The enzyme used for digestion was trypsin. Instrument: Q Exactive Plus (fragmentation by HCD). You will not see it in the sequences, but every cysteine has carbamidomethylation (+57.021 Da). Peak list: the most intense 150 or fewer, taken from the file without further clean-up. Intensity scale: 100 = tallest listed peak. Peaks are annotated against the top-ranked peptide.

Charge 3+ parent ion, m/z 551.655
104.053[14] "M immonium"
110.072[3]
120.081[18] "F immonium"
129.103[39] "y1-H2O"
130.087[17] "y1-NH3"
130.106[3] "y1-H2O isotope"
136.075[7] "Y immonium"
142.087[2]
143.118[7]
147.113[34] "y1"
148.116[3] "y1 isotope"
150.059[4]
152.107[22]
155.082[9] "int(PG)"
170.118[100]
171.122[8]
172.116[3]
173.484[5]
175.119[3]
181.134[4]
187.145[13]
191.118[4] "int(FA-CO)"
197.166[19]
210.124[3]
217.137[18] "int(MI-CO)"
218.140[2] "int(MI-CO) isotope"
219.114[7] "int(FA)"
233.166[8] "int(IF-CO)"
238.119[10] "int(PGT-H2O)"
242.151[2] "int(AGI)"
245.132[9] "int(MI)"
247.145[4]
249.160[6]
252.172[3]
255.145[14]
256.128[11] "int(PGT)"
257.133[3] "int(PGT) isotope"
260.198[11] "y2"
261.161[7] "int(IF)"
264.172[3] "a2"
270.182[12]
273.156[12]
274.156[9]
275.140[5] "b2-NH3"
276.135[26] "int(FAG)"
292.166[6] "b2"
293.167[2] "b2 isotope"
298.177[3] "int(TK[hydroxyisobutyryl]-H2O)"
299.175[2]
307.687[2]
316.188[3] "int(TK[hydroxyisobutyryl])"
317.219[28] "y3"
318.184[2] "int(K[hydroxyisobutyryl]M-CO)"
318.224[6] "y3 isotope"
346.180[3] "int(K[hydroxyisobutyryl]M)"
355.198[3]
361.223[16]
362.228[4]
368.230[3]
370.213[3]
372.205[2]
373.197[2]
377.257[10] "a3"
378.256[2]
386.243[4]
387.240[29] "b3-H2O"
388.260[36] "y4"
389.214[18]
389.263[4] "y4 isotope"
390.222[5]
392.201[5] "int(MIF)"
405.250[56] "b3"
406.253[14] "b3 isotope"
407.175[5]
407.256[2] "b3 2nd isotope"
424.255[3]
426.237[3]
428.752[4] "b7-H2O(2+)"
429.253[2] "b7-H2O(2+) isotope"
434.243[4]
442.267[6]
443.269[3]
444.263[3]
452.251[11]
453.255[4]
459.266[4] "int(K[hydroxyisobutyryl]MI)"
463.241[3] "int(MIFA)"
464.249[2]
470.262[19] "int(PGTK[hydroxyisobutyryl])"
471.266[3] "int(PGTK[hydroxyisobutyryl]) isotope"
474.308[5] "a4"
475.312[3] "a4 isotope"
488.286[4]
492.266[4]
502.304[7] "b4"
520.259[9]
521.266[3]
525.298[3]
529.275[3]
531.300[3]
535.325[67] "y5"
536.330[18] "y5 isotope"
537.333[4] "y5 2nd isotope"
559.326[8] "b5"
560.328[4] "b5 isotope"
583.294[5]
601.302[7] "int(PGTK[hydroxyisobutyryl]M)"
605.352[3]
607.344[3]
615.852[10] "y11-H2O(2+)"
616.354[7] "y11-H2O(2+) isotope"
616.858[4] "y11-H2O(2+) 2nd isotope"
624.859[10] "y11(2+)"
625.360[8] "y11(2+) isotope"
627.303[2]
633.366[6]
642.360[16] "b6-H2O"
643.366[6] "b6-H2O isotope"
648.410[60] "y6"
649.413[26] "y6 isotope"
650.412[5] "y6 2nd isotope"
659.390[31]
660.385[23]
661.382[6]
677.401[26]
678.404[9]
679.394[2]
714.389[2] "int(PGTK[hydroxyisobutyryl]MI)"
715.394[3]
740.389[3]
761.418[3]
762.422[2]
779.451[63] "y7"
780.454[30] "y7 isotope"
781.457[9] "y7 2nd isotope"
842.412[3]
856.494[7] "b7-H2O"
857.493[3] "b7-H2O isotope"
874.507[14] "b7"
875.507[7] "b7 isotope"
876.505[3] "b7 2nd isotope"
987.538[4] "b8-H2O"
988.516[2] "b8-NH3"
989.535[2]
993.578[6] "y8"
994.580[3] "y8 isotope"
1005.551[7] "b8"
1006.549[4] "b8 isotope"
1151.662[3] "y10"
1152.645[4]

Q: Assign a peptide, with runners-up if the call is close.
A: {"KYIPGTK[hydroxyisobutyryl]MIFAGIK": 0.90}

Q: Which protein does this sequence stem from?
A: Cytochrome c, testis-specific (Cyct, P00015), residues 74 to 87 (not unique: other genes encoding it, 3).